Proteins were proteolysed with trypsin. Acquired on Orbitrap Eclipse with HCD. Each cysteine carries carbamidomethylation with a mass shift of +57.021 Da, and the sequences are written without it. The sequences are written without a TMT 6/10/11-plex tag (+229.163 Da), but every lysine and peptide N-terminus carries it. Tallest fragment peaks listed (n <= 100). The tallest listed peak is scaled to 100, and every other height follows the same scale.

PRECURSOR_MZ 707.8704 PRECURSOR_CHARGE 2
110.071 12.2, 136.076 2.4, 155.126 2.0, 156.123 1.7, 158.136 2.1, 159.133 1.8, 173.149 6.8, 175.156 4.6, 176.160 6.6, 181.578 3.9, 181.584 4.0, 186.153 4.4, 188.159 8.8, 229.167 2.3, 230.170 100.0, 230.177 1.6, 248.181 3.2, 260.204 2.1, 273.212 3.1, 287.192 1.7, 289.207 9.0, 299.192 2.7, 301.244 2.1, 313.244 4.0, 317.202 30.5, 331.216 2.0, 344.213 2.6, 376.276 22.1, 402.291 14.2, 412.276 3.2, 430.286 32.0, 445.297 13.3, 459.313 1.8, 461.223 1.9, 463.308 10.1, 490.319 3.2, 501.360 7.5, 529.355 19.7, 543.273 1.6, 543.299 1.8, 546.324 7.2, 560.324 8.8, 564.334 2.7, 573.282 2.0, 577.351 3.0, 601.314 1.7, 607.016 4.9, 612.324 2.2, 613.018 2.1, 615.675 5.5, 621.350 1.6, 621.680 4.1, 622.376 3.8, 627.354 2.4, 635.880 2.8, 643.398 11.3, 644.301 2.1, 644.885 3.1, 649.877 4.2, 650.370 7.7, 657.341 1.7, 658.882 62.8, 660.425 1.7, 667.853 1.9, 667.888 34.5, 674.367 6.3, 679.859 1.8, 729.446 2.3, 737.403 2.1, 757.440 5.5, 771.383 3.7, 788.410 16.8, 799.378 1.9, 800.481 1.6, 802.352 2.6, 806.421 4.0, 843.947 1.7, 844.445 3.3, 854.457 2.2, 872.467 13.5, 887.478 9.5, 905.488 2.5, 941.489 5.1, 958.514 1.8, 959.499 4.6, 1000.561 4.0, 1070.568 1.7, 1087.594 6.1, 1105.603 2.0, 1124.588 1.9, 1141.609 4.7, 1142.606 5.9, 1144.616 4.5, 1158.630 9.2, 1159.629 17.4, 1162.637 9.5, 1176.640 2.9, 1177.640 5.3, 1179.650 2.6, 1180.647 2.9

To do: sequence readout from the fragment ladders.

For precursor m/z 707.8704 and charge 2+: neutral mass 1413.726 Da.

Start at 1.007 (a proton) and follow the b series from the N-terminus:
b1 317.202: +316.195 = S with the terminal +229.16
b2 430.286: +113.084 = L/I
b3 529.355: +99.069 = V
b4 643.398: +114.043 = N
b5 757.440: +114.042 = N
b6 872.467: +115.027 = D
Delta (MH+ - H2O - last b): 524.26 = an open gap

Reading, N- to C-terminus: SLVNND[524.26] (unresolved stretches are given as masses). Leu and Ile weigh the same, so both are written L.

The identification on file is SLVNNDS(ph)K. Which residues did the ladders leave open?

524.26 Da is S(ph)K(tmt), whose residues add up to 524.256.
Its calculated mass is 1413.727 Da, and the precursor gives 1413.726.

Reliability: secure, 99%
Peak labels:
| m/z | ion |
|---|---|
| 376.276 | y1 |
| 543.273 | y2 |
| 317.202 | b1 |
| 430.286 | b2 |
| 529.355 | b3 |
| 643.398 | b4 |
| 757.440 | b5 |
| 872.467 | b6 |
| 445.297 | y2-H3PO4 |
| 560.324 | y3-H3PO4 |
| 674.367 | y4-H3PO4 |
| 788.410 | y5-H3PO4 |
| 887.478 | y6-H3PO4 |
| 1000.561 | y7-H3PO4 |
| 412.276 | b2-H2O |
| 854.457 | b6-H2O |
| 941.489 | b7-H3PO4 |
| 289.207 | a1 |
| 402.291 | a2 |
| 501.360 | a3 |
| 729.446 | a5 |
| 658.882 | precursor-H3PO4(2+) |
| 230.170 | tag ion |